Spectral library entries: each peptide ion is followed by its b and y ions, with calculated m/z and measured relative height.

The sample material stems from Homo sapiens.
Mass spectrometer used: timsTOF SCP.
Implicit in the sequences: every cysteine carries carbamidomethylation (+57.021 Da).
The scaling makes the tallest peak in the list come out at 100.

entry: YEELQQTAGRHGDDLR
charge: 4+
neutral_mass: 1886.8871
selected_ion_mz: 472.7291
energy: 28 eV
peak_mz: [288.203,293.113,356.672,403.230,422.156,463.234,498.752,535.240,549.276,575.278,613.305,663.298,677.335,712.337]
RelativeIntensity: [69,43,60,43,46,63,30,30,100,66,55,23,42,31]
ion: ["y2","b2","y6 2+","y3","b3","y8 2+","y9 2+","b4","y10 2+","y5","y11 2+","b5","y12 2+","y6"]

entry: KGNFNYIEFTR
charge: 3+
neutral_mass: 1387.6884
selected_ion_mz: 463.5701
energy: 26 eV
peak_mz: [300.167,423.235,447.235,545.272,552.278,561.278,665.362,724.341,828.425,837.425,1113.536]
RelativeIntensity: [24,83,41,43,89,48,100,63,22,24,3]
ion: ["b3","y3","b4","y8 2+","y4","b5","y5","b6","y6","b7","b9"]

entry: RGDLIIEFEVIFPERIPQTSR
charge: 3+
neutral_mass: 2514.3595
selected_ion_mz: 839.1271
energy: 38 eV
peak_mz: [329.157,442.241,797.452,944.520,1073.563,1094.112]
RelativeIntensity: [88,100,42,67,83,64]
ion: ["b3","b4","b7","b8","b9","y18 2+"]

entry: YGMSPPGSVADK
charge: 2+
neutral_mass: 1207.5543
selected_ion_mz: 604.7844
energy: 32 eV
peak_mz: [352.133,439.165,536.217,576.299,673.352,770.404,857.436,1045.498]
RelativeIntensity: [52,65,53,53,31,82,100,6]
ion: ["b3","b4","b5","y6","y7","y8","y9","y11"]

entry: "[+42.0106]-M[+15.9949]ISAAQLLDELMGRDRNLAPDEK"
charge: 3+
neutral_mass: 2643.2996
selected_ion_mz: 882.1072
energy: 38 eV
peak_mz: [303.137,390.169,471.754,488.235,532.244,559.272,660.302,773.386,936.468,942.500,993.010,1057.039,1057.527,1079.043,1092.557,1128.076,1171.592,1185.083,1228.134,1243.624]
RelativeIntensity: [91,56,100,69,58,56,35,43,48,42,92,15,95,59,61,64,56,55,45,44]
ion: ["b2","b3","y8 2+","y4","b5","y5","b6","b7","y16 2+","y8","y17 2+","y18 2+","y9","b19 2+","y19 2+","y20 2+","y21 2+","b21 2+","y22 2+","b11"]

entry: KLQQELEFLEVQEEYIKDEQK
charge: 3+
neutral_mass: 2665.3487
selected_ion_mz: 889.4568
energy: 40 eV
peak_mz: [370.245,404.214,435.240,508.774,519.241,565.316,591.288,627.346,647.336,740.430,743.401,760.420,869.473,923.483,953.975,963.970,1016.541,1052.526,1129.625,1357.736]
RelativeIntensity: [31,69,74,59,39,100,82,21,47,49,48,64,39,42,6,49,39,44,45,23]
ion: ["b3","y3","b7 2+","b8 2+","y4","b9 2+","y9 2+","b5","y5","b6","b12 2+","y6","b7","y7","b15 2+","y15 2+","b8","y8","b9","b11"]

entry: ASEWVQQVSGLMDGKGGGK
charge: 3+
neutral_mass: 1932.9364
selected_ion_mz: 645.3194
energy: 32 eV
peak_mz: [318.177,375.184,431.726,446.272,460.237,474.198,503.294,503.753,553.287,573.267,617.316,618.321,681.346,701.325,730.880,749.361,823.920,829.384,862.445,888.441,919.467,1006.499,1105.567,1233.626]
RelativeIntensity: [63,71,54,66,62,52,69,46,65,59,100,48,31,33,90,56,73,29,52,48,33,37,25,29]
ion: ["y4","y8 2+","y9 2+","y5","y10 2+","b4","y6","y11 2+","y12 2+","b5","y13 2+","y7","y14 2+","b6","y15 2+","y8","y16 2+","b7","y9","y17 2+","y10","y11","y12","y13"]

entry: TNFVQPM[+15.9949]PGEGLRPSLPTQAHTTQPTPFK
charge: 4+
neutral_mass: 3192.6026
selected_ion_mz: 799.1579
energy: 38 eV
peak_mz: [363.166,391.234,462.235,564.296,589.334,590.293,628.325,722.356,818.441,870.941,875.960,919.467,919.488,1056.547,1117.498,1127.584,1303.145]
RelativeIntensity: [100,37,30,22,24,25,43,7,17,3,50,8,19,3,23,28,52]
ion: ["b3","y3","b4","y10 2+","y5","b5","y11 2+","b13 2+","y7","b16 2+","y16 2+","b17 2+","y8","y9","b10","y10","b24 2+"]